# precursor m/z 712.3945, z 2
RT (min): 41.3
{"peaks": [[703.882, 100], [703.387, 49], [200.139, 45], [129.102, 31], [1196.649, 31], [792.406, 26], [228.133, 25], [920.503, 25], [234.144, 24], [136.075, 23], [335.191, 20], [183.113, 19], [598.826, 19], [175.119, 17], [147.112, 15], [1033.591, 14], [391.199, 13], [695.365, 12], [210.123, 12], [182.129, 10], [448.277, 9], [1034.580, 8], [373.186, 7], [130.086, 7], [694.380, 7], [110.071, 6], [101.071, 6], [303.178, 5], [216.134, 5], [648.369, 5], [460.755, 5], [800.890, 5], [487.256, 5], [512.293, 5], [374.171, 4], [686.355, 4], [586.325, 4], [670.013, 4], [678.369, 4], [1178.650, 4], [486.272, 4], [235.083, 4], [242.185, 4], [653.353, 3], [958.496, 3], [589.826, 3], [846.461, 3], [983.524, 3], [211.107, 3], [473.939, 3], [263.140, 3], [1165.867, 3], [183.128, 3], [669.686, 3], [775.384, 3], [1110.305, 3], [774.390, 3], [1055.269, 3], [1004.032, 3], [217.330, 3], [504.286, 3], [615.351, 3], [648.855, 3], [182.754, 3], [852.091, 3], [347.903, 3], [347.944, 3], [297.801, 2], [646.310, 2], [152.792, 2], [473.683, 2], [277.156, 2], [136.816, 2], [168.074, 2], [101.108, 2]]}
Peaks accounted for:
* 101.071 = a(1)
* 101.108 = imm K
* 129.102 = y(1)-H2O
* 130.086 = y(1)-NH3
* 136.075 = imm Y
* 147.112 = y(1)
* 200.139 = a(2)
* 210.123 = b(2)-H2O
* 211.107 = b(2)-NH3
* 216.134 = y(2)-H2O
* 228.133 = b(2)
* 234.144 = y(2)
* 242.185 = int(LK)
* 263.140 = int(VY)
* 277.156 = int(YL)
* 335.191 = y(3)
* 373.186 = b(3)-H2O
* 374.171 = b(3)-NH3
* 391.199 = b(3)
* 448.277 = y(4)
* 460.755 = y(8)++
* 486.272 = b(4)-H2O
* 487.256 = b(4)-NH3
* 504.286 = b(4)
* 589.826 = y(10)-H2O++
* 598.826 = y(10)++
* 615.351 = b(5)-NH3
* 648.369 = y(11)++
* 678.369 = y(6)
* 703.387 = precursor-H2O++
* 703.882 = precursor-NH3++
* 774.390 = y(7)-H2O
* 775.384 = y(7)-NH3
* 792.406 = y(7)
* 920.503 = y(8)
* 958.496 = b(8)-H2O
* 1033.591 = y(9)
* 1178.650 = y(10)-H2O
* 1196.649 = y(10)
Shortlist:
- QVYLKNTELTSK, confident
Mods: none | Molecular formula: C63H106N16O21 | Theoretical neutral mass: 1422.7718 Da | Precursor error: +1.8 ppm | Matched intensity: 77% | Bonds covered: 10 of 11

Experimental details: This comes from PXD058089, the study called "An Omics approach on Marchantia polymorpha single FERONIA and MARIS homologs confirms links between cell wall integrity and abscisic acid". The material is from Marchantia polymorpha. Sample details: run type: fraction series; material: thallus with rhizoids; pooled conditions: Tak-1, Tak-2, Mpfer-1, Mpmri-1; extract: strong cation exchange fractionation; fraction: SCX fraction 8. The digesting enzyme was trypsin. Which instrument and fragmentation? Q Exactive Plus and HCD.